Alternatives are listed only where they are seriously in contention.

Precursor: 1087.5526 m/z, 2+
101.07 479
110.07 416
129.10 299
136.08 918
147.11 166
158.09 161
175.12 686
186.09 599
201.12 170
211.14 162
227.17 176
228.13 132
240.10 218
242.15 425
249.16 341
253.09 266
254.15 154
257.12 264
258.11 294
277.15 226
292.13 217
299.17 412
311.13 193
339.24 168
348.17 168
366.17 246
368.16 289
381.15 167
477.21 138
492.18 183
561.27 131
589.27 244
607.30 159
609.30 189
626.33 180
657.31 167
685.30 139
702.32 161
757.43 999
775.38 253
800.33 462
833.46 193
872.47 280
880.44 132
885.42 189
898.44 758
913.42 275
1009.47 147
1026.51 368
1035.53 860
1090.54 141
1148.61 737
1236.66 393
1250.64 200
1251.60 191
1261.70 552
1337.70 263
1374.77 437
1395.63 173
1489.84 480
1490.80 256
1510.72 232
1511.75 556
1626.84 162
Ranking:
#1 AGYQGAHDLLLYDNAQIGVR - confident
Chemical formula: C96H148N28O30 | Theoretical neutral mass: 2173.0916 Da | Measured neutral mass: 2173.091 Da | Order not fixed by the main ion series: A1-Y3, Q4-G5, N14-V19
Identified fragments: 101.07 (a2) | 110.07 (H immonium) | 136.08 (Y immonium) | 158.09 (y1-NH3) | 175.12 (y1) | 186.09 (int. QG) | 227.17 (int. LL) | 242.15 (int. QI) | 249.16 (int. LY-CO) | 253.09 (int. HD) | 257.12 (int. QGA) | 277.15 (int. LY) | 292.13 (b3) | 299.17 (int. QIG) | 366.17 (int. HDL) | 381.15 (int. GAHD) | 477.21 (b5) | 657.31 (a7) | 685.30 (b7) | 757.43 (y7) | 800.33 (b8) | 872.47 (y8) | 885.42 (a9) | 913.42 (b9) | 1009.47 (b10-NH3) | 1026.51 (b10) | 1035.53 (y9) | 1148.61 (y10) | 1261.70 (y11) | 1374.77 (y12) | 1626.84 (y14)

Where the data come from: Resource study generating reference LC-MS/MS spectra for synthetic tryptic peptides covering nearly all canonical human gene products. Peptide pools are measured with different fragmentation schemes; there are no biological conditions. Conditions of this sample: run type: standard. Fragmentation mode: HCD. Sample: chemically synthesised peptides.